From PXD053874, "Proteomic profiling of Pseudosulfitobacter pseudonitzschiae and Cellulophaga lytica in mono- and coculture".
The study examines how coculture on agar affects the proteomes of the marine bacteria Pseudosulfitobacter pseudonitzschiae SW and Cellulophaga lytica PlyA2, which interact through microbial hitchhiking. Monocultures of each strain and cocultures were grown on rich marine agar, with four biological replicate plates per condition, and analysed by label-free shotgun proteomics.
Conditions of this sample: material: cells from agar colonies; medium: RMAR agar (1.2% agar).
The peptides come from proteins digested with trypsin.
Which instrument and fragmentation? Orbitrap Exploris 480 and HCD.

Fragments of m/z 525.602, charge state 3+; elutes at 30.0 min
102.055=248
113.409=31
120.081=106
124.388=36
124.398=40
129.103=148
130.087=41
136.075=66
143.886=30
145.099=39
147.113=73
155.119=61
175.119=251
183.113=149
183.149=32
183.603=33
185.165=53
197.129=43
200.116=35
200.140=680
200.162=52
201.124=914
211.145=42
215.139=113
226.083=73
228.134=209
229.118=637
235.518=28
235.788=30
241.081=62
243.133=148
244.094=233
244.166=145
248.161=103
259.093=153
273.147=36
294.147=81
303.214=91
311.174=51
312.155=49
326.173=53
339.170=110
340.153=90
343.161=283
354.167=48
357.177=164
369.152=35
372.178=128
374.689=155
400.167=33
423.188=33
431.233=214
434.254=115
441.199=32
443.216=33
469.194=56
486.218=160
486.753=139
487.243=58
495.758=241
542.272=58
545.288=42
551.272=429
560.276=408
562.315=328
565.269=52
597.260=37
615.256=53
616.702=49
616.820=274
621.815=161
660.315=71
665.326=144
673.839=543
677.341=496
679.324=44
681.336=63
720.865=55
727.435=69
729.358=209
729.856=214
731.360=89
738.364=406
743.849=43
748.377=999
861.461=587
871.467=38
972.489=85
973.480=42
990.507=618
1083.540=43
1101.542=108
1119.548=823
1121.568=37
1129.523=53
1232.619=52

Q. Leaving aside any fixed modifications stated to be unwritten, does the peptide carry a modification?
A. No modifications to list.

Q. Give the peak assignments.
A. {"y1": 175.119, "y2": 303.214, "y3": 434.254, "y4": 562.315, "y5": 677.341, "y5++": 339.170, "y6": 748.377, "y6++": 374.689, "y7": 861.461, "y7++": 431.233, "y8": 990.507, "y8++": 495.758, "y9": 1119.548, "y9++": 560.276, "y10": 1232.619, "y10++": 616.820, "y11++": 673.839, "y12++": 738.364, "b2": 229.118, "b3": 343.161, "y4-NH3": 545.288, "y4-NH3++": 273.147, "y5-NH3": 660.315, "y6-NH3": 731.360, "y8-H2O": 972.489, "y8-NH3": 973.480, "y8-H2O++": 486.753, "y8-NH3++": 487.243, "y9-H2O": 1101.542, "y9-H2O++": 551.272, "y11-NH3++": 665.326, "y12-H2O++": 729.358, "y12-NH3++": 729.856, "a2": 201.124, "internal NI-CO": 200.140, "internal IE-CO": 215.139, "internal EN-H2O": 226.083, "internal NI": 228.134, "internal EE-H2O": 241.081, "internal IE": 243.133, "internal EN": 244.094, "internal EE": 259.093, "internal IEE-H2O": 354.167, "internal ENI": 357.177, "internal IEE": 372.178, "internal EELA": 443.216, "internal ENIE": 486.218, "immonium E": 102.055}

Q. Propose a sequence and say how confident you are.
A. VENIEELADQMKR 99%

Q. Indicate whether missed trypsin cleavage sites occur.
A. 1 missed: after K12.

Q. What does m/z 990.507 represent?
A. At m/z 990.507: y8, corresponding to the last 8 residues (ELADQMKR), charge 1+.

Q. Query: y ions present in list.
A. y1, y2, y3, y4, y5, y6, y7, y8, y9, y10, y11 and y12.